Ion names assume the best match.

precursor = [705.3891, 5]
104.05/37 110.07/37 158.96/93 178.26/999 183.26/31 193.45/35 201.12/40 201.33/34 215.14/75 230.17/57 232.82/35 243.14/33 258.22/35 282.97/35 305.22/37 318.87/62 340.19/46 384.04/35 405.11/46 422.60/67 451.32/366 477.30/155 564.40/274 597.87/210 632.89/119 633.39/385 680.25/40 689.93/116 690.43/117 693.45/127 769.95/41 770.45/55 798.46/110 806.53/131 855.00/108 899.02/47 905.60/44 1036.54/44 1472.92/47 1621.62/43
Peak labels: y(1) = 451.32; y(2) = 564.40; y(3) = 693.45; y(4) = 806.53; y(5) = 905.60; b(3)++ = 477.30; b(5)++ = 597.87; b(6)++ = 633.39; b(7)++ = 689.93; b(8)++ = 769.95; b(9)++ = 798.46; b(10)++ = 855.00; internal-LS = 201.12; internal-EL-CO = 215.14; internal-EL = 243.14; internal-C[Carbamidomethyl]DE = 405.11; immonium M = 104.05; tag ion = 305.22; b(7)++ 13C = 690.43; b(8)++ 13C = 770.45
Putative IDs: {"[TMTpro]-TK[TMTpro]DLQAIC[Carbamidomethyl]GLSC[Carbamidomethyl]DELSSMVLELK[TMTpro]": "99%"}
Mods: a TMTpro tag on the N-terminus, a TMTpro tag on K2, carbamidomethylation on C8, carbamidomethylation on C12 and a TMTpro tag on K23; Formula: C133[13C]21H263N31[15N]6O48S3; Error: +3.6 ppm; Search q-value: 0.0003; From protein: Thrombospondin-1 (Thbs1, P35441); Location: 263-285; Order not fixed by the main ion series: T1-D3, L4-Q5, S11-M18

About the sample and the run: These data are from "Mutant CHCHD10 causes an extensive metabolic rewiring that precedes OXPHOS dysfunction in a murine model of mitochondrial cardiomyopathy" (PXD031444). Sample from Mus musculus. The sample: material: heart. Proteins were digested with trypsin. Fragmentation: HCD; instrument: Orbitrap Fusion Lumos.